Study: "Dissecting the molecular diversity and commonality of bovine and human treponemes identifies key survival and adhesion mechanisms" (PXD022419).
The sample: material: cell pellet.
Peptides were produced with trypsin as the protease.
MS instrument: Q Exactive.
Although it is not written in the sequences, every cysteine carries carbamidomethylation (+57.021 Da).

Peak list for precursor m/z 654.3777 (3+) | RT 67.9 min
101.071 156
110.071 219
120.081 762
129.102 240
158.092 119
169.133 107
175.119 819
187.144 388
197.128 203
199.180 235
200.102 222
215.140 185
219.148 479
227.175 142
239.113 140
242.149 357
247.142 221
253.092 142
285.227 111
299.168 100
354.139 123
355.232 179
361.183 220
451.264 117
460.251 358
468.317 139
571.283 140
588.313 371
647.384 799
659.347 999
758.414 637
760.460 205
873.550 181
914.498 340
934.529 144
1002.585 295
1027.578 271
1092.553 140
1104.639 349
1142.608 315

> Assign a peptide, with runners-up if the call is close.
AGIILITHDLGVVAQVADR
How sure: 99%

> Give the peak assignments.
101.071 [a2]; 110.071 [H immonium]; 158.092 [y1-NH3]; 175.119 [y1]; 187.144 [IT-CO internal]; 197.128 [IT-H2O internal]; 199.180 [II-CO internal]; 200.102 [AQ internal]; 215.140 [IT internal]; 227.175 [II internal]; 239.113 [TH internal]; 242.149 [b3]; 253.092 [HD internal]; 299.168 [VAQ internal]; 354.139 [THD internal]; 355.232 [b4]; 361.183 [y3]; 460.251 [y4]; 468.317 [b5]; 571.283 [y5-NH3]; 588.313 [y5]; 659.347 [y6]; 758.414 [y7]; 914.498 [y9]; 934.529 [b9]; 1027.578 [y10]; 1104.639 [b11]; 1142.608 [y11]

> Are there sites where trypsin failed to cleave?
None present.

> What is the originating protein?
Oligopeptide/dipeptide ABC transporter, ATP-binding protein domain (HMPREF9195_01697, A0AA87TFU5, Treponema medium), residues 208 to 226.